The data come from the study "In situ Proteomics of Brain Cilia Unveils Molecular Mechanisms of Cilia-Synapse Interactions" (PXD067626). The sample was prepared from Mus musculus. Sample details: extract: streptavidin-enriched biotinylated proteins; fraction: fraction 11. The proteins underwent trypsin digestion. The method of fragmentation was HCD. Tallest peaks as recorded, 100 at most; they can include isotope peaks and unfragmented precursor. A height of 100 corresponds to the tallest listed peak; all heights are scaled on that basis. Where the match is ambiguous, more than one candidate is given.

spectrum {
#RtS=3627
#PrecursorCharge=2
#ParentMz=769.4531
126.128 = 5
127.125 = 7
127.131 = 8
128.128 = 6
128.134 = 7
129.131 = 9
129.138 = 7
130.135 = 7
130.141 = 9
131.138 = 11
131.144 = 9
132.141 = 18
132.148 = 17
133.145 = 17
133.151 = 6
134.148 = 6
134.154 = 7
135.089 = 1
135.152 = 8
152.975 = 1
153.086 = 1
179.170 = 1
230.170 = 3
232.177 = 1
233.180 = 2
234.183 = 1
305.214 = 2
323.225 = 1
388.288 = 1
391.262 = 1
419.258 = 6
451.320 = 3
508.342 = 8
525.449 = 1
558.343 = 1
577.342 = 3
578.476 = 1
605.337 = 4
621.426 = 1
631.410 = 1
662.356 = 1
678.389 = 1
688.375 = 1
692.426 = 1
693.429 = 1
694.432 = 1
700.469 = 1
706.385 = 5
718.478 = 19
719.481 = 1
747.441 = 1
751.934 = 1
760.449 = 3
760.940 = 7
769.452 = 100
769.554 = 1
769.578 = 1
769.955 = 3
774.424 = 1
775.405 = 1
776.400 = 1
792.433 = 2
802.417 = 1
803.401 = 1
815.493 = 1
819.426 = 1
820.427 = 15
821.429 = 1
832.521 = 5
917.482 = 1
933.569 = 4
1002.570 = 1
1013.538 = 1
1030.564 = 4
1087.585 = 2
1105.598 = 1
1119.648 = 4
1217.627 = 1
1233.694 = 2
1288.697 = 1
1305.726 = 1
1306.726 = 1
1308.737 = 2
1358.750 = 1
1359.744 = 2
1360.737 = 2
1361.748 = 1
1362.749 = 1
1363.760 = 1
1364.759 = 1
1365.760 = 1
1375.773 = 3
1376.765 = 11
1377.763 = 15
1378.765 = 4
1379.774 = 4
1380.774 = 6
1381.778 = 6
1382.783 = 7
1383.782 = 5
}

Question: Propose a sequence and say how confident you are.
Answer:
#1 (+304.21)-NWTNPLGK(+304.21) (99%)

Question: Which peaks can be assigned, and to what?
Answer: 126.13 reporter, 127.13 reporter, 127.13 reporter, 128.13 reporter, 128.13 reporter, 129.13 reporter, 129.14 reporter, 130.14 reporter, 130.14 reporter, 131.14 reporter, 131.14 reporter, 132.14 reporter, 132.15 reporter, 133.15 reporter, 133.15 reporter, 134.15 reporter, 134.15 reporter, 135.15 reporter, 305.21 tag ion, 391.26 a1, 419.26 b1, 451.32 y1, 508.34 y2, 577.34 a2, 605.34 b2, 621.43 y3, 678.39 a3, 688.38 b3-H2O, 700.47 y4-H2O, 706.39 b3, 718.48 y4, 719.48 y4+i, 760.45 parent-H2O^2, 760.94 parent-NH3^2, 769.45 parent^2, 769.96 parent^2+i, 792.43 a4, 802.42 b4-H2O, 803.40 b4-NH3, 815.49 y5-NH3, 820.43 b4, 821.43 b4+i, 832.52 y5, 917.48 b5, 933.57 y6, 1002.57 a6, 1013.54 b6-NH3, 1030.56 b6, 1087.59 b7, 1119.65 y7

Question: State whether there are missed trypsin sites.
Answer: Missed sites: 0.